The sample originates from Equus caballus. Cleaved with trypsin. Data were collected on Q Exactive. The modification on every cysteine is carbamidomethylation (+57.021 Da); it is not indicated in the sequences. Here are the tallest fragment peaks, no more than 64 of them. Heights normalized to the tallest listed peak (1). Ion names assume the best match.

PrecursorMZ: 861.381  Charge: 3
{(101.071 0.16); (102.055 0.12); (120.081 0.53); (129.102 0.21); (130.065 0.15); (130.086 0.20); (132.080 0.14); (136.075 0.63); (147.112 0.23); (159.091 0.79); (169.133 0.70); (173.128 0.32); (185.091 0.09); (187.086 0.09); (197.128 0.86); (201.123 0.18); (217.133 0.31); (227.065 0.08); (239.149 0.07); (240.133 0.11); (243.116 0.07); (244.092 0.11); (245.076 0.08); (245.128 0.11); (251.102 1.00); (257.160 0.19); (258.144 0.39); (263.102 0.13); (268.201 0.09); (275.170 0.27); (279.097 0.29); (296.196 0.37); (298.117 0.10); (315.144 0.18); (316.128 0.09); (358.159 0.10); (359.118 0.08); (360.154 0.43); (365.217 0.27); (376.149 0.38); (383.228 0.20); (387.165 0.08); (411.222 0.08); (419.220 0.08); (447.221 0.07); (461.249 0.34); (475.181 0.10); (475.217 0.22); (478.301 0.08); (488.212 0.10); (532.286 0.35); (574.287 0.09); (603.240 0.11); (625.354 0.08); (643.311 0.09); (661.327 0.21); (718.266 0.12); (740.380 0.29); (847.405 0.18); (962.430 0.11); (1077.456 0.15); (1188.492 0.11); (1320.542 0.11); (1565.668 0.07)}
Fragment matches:
147.112 y1 +K
275.170 y2 +Q
461.249 y3 +W
532.286 y4 +A
847.405 y6 +WE
962.430 y7 +D
1077.456 y8 +D
1320.542 y10 +DQ
279.097 b2 +DY
376.149 b3 +P
475.217 b4 +V
574.287 b5 +V
129.102 y1-H2O
130.086 y1-NH3
257.160 y2-H2O
258.144 y2-NH3
1188.492 y9-NH3
643.311 b6-H2O
251.102 a2
447.221 a4
169.133 int. PV-CO
173.128 int. SI-CO
197.128 int. PV
201.123 int. SI
217.133 int. PF-CO
227.065 int. ED-H2O
244.092 int. DQ
245.076 int. ED
245.128 int. PF
263.102 int. FD
296.196 int. PVV
298.117 int. WE-H2O
315.144 int. WQ
316.128 int. WE
358.159 int. IED
359.118 int. DQD
360.154 int. DPF
383.228 int. PVVS
387.165 int. WEA
475.181 int. DPFD
488.212 int. PFDQ
603.240 int. PFDQD
625.354 int. PVVSIE
718.266 int. PFDQDD
101.071 Imm-Q
102.055 Imm-E
120.081 Imm-F
136.075 Imm-Y
159.091 Imm-W
Putative IDs:
* DYPVVSIEDPFDQDDWEAWQK - 99%
Modifications: none; Molecular formula: C118H160N26O40; Explained intensity: 87%; Backbone bonds with an ion: 12 of 20; Measured neutral mass: 2581.121 Da; Stretches of unproven order: D1-Y2, S6-F11, D12-Q13, W16-E17